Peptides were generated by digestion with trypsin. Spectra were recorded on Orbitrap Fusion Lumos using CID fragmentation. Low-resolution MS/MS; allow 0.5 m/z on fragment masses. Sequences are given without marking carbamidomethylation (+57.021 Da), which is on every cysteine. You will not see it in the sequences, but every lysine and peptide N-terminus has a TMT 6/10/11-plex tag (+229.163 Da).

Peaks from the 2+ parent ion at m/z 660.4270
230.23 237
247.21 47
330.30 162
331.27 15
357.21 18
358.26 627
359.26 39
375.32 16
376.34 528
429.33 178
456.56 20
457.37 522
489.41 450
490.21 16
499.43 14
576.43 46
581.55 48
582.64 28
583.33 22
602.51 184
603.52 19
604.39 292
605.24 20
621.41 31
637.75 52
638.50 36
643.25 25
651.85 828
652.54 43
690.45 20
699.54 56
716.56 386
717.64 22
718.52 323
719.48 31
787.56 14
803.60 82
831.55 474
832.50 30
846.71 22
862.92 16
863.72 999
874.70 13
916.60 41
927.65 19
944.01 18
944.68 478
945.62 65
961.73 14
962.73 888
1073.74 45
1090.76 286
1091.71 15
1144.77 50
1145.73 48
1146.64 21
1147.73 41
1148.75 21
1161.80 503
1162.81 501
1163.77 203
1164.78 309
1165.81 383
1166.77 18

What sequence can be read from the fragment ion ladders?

The precursor m/z of 660.4270 at charge 2+ translates to a neutral mass of 1318.839 Da.

y ladder as read from the C-terminus, with water plus a proton (19.018) as the base:
y1 376.34: +357.32 = K(+229.16)
y2 489.41: +113.07 = L/I
y3 602.51: +113.10 = L/I
y4 716.56: +114.05 = N
y5 863.72: +147.16 = F
y6 962.73: +99.01 = V
Whole peptide (MH+) minus the last y ion: 357.12 = Q with the terminal +229.16

b ladder as read from the N-terminus, with a proton (1.007) as the base:
b1 358.26: +357.25 = Q with the terminal +229.16
b2 457.37: +99.11 = V
b3 604.39: +147.02 = F
b4 718.52: +114.13 = N
b5 831.55: +113.03 = L/I
b6 944.68: +113.13 = L/I
How far from the last b ion to MH+ minus water? 357.16 = K(+229.16)

With a calculated mass of 1318.838 Da, QVFNLLK is the matched peptide. The ladders do not distinguish L from I.

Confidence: almost certain, 99%
Peak assignments:
* 330.30 = a1
* 358.26 = b1
* 376.34 = y1
* 429.33 = a2
* 457.37 = b2
* 489.41 = y2
* 490.21 = y2 M+1
* 576.43 = a3
* 602.51 = y3
* 603.52 = y3 M+1
* 604.39 = b3
* 605.24 = b3 M+1
* 651.85 = parent-H2O 2+
* 690.45 = a4
* 699.54 = y4-NH3
* 716.56 = y4
* 717.64 = y4 M+1
* 718.52 = b4
* 719.48 = b4 M+1
* 803.60 = a5
* 831.55 = b5
* 832.50 = b5 M+1
* 863.72 = y5
* 916.60 = a6
* 927.65 = b6-NH3
* 944.68 = b6
* 962.73 = y6